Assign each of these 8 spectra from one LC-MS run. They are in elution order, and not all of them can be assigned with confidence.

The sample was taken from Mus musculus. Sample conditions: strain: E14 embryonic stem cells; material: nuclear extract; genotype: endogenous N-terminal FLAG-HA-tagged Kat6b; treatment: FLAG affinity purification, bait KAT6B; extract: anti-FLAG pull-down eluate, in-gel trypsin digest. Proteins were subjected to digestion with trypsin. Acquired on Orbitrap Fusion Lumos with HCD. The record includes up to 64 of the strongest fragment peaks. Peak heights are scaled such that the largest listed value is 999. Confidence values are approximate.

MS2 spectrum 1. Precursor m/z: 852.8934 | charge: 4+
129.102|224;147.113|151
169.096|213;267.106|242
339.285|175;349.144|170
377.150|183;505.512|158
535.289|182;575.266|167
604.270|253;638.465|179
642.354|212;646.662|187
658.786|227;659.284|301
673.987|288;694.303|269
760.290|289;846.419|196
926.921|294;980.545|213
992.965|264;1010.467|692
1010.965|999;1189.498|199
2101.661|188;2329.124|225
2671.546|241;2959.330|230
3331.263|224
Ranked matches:
1. EHYLRDDIGC(+57.02)GAPAC(+57.02)SAC(+57.02)GGAHAGPALELQPR isolated at M+2 - 60%
Matched peaks: 642.354 -> y5, 980.545 -> y9, 846.419 -> y17(2+), 1010.467 -> y20(2+), 673.987 -> y20(3+), 267.106 -> b2, 658.786 -> b11(2+), 694.303 -> b12(2+), 2959.330 -> y29-H2O, 659.284 -> b11(2+) iso1, 1010.965 -> y20(2+) iso1

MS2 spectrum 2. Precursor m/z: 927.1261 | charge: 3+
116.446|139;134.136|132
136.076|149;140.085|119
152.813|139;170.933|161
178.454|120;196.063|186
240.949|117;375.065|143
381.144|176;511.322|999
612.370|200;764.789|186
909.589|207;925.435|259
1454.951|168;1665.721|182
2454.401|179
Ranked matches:
1. HNELGTTTGGSPENGEGTELAITPPAVK isolated at M+2 - 55%
Matched peaks: 511.322 -> y5, 612.370 -> y6, 909.589 -> y9

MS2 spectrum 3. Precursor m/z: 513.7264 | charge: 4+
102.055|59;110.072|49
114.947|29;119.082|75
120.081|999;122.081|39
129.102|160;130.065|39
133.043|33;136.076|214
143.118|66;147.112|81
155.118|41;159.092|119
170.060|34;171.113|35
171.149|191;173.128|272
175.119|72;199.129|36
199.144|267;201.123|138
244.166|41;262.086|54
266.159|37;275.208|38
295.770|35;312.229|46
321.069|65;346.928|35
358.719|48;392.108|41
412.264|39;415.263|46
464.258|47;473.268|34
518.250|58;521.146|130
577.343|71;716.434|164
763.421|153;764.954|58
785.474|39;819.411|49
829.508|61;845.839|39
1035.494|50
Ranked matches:
1. C(+57.02)C(+57.02)AEFFSLSEFMEHKK isolated at M+2 - 99%
Matched peaks: 147.112 -> y1, 275.208 -> y2, 412.264 -> y3, 819.411 -> y6, 1035.494 -> y8, 518.250 -> y8(2+), 321.069 -> b2, 392.108 -> b3, 521.146 -> b4, 129.102 -> y1-H2O, 133.043 -> a1, 102.055 -> imm. E, 110.072 -> imm. H, 120.081 -> imm. F

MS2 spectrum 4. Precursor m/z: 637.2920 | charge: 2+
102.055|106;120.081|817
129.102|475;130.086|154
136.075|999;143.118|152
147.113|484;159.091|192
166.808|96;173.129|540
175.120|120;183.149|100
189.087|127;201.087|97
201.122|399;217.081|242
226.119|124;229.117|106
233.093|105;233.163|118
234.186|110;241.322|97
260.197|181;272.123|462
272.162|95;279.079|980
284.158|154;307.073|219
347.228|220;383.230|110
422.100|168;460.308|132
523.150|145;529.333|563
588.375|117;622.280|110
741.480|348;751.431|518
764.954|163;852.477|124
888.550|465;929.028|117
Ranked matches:
1. C(+39.99)YDTYQLSLK - 75%
Matched peaks: 147.113 -> y1, 260.197 -> y2, 347.228 -> y3, 460.308 -> y4, 588.375 -> y5, 751.431 -> y6, 852.477 -> y7, 307.073 -> b2, 422.100 -> b3, 523.150 -> b4, 129.102 -> y1-H2O, 130.086 -> y1-NH3, 279.079 -> a2, 136.075 -> imm. Y

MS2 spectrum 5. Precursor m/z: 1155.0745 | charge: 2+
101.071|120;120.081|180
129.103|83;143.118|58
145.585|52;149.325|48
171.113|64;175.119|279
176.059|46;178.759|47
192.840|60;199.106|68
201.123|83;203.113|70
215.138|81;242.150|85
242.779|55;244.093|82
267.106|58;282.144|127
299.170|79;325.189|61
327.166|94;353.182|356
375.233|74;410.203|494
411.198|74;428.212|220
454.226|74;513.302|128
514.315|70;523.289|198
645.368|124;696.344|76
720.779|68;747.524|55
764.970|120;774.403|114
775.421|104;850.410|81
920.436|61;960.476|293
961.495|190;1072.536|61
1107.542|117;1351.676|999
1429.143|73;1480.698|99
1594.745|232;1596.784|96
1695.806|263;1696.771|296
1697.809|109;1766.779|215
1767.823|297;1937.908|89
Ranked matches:
1. ELQGLATNEPFFWEAQATVR isolated at M+2 - 98%
Matched peaks: 175.119 -> y1, 375.233 -> y3, 645.368 -> y6, 774.403 -> y7, 960.476 -> y8, 1107.542 -> y9, 1351.676 -> y11, 1480.698 -> y12, 1594.745 -> y13, 1695.806 -> y14, 428.212 -> b4, 353.182 -> b3-H2O, 410.203 -> b4-H2O, 523.289 -> b5-H2O, 696.344 -> b7-NH3, 215.138 -> a2, 143.118 -> internal GL-CO, 171.113 -> internal GL, 201.123 -> internal TV, 242.150 -> internal LQ, 244.093 -> internal NE, 299.170 -> internal LQG, 101.071 -> imm. Q, 120.081 -> imm. F

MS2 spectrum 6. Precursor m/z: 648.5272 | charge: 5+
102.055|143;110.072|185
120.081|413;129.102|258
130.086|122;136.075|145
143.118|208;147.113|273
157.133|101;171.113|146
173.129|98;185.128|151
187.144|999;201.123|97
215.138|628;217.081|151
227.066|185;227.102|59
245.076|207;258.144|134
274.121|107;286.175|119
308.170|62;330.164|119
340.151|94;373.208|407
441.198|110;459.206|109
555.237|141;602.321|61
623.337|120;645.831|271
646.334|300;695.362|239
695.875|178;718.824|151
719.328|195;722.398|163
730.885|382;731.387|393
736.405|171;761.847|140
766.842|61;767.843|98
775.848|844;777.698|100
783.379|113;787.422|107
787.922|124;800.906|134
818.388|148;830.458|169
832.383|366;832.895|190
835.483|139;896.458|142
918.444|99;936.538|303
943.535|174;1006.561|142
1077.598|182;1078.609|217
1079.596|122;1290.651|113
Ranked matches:
1. IGHTGM(+15.99)ETEHIVDNILAVSEMLSEKLPEK isolated at M+2 - 98%
Matched peaks: 147.113 -> y1, 373.208 -> y3, 830.458 -> y7, 943.535 -> y8, 602.321 -> y10(2+), 1290.651 -> y11, 645.831 -> y11(2+), 695.362 -> y12(2+), 730.885 -> y13(2+), 787.422 -> y14(2+), 171.113 -> b2, 308.170 -> b3, 555.237 -> b10(2+), 718.824 -> b13(2+), 775.848 -> b14(2+), 832.383 -> b15(2+), 129.102 -> y1-H2O, 130.086 -> y1-NH3, 258.144 -> y2-H2O, 766.842 -> b14-H2O(2+), 143.118 -> a2, 330.164 -> internal LSE, 102.055 -> imm. E, 110.072 -> imm. H, 646.334 -> y11(2+) iso1, 719.328 -> b13(2+) iso1, 731.387 -> y13(2+) iso1, 787.922 -> y14(2+) iso1

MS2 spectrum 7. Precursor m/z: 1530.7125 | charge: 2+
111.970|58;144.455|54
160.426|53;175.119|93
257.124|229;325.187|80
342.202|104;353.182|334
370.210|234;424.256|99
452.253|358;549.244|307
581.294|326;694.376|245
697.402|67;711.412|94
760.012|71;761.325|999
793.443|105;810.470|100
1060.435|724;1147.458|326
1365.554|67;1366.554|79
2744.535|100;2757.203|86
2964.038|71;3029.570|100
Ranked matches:
1. QQLVELVAEQADLEQAFSPSDPDC(+57.02)VDR isolated at M+1 - 85%
Matched peaks: 175.119 -> y1, 549.244 -> y4, 761.325 -> y6, 1060.435 -> y9, 1147.458 -> y10, 257.124 -> b2, 370.210 -> b3, 711.412 -> b6, 810.470 -> b7, 353.182 -> b3-NH3, 452.253 -> b4-NH3, 581.294 -> b5-NH3, 694.376 -> b6-NH3, 793.443 -> b7-NH3, 342.202 -> internal LVE

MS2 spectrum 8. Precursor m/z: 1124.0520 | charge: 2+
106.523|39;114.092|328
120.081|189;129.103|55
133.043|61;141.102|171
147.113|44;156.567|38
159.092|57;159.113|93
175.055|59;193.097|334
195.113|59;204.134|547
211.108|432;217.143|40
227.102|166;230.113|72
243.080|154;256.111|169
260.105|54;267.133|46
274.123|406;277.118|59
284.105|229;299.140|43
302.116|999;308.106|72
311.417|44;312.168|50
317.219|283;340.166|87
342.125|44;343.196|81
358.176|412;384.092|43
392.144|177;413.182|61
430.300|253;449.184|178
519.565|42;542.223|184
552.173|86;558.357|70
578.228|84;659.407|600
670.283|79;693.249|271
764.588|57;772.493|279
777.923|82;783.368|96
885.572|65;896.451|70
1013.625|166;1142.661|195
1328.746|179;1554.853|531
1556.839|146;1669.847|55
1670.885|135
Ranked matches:
1. (+42.01)-VC(+57.02)FEDPEWEQLITQLLGK - 85%
Matched peaks: 147.113 -> y1, 204.134 -> y2, 317.219 -> y3, 430.300 -> y4, 558.357 -> y5, 659.407 -> y6, 772.493 -> y7, 885.572 -> y8, 1013.625 -> y9, 1142.661 -> y10, 1328.746 -> y11, 1554.853 -> y13, 777.923 -> y13(2+), 1669.847 -> y14, 302.116 -> b2, 449.184 -> b3, 578.228 -> b4, 693.249 -> b5, 129.103 -> y1-H2O, 284.105 -> b2-H2O, 114.092 -> a1, 274.123 -> a2, 227.102 -> internal PE, 230.113 -> internal TQ, 277.118 -> internal FE, 308.106 -> internal C(+57.02)F, 343.196 -> internal ITQ, 392.144 -> internal FED, 413.182 -> internal PEW, 542.223 -> internal PEWE, 552.173 -> internal C(+57.02)FED, 670.283 -> internal PEWEQ, 783.368 -> internal PEWEQL, 120.081 -> imm. F, 133.043 -> imm. C(cam), 159.092 -> imm. W